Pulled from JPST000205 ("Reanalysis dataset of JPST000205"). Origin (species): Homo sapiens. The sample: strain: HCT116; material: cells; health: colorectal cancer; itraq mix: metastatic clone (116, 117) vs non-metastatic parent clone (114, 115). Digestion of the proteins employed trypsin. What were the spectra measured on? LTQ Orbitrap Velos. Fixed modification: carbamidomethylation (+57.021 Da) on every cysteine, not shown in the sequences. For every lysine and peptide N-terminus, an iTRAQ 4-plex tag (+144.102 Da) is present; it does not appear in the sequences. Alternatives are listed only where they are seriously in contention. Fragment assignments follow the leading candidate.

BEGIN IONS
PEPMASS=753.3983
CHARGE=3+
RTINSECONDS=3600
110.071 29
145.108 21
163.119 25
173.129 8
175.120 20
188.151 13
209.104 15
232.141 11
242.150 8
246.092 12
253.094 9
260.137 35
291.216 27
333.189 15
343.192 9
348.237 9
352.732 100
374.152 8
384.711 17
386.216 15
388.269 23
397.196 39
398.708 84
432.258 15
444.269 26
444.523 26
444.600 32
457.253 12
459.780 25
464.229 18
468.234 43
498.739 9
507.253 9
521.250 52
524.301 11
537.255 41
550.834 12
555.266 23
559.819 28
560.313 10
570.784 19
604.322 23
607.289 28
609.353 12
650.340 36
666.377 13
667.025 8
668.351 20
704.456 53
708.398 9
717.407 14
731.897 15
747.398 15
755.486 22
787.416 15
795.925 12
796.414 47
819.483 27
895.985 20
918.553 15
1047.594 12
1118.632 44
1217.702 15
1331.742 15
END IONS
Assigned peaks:
mz,ion
175.12,y(1)
232.14,y(2)
333.19,y(3)
432.26,y(4)
704.46,y(5)
352.73,y(5)^2
819.48,y(6)
918.55,y(7)
459.78,y(7)^2
1047.59,y(8)
524.30,y(8)^2
1118.63,y(9)
559.82,y(9)^2
1217.70,y(10)
609.35,y(10)^2
1331.74,y(11)
666.38,y(11)^2
731.90,y(12)^2
795.93,y(13)^2
895.99,y(15)^2
667.03,y(17)^3
260.14,b(1)
397.20,b(2)
468.23,b(3)
555.27,b(4)
668.35,b(5)
796.41,b(6)
398.71,b(6)^2
464.23,b(7)^2
521.25,b(8)^2
570.78,b(9)^2
787.42,y(13)-17^2
537.26,b(4)-18
650.34,b(5)-18
747.40,parent-18^3
209.10,int. HA
242.15,int. IQ
246.09,int. MN
374.15,int. QMN
110.07,immonium H
145.11,intact tag
560.31,y(9)^2+i
Interpretation: DHASIQMNVAEVDKVTGR
Est. probability: 0.99
PTMs: only the fixed ones | Theoretical neutral mass: 2257.1728 Da | Matched intensity: 74% | Bonds covered: 17 of 17 | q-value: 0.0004 | Protein's organism: Homo sapiens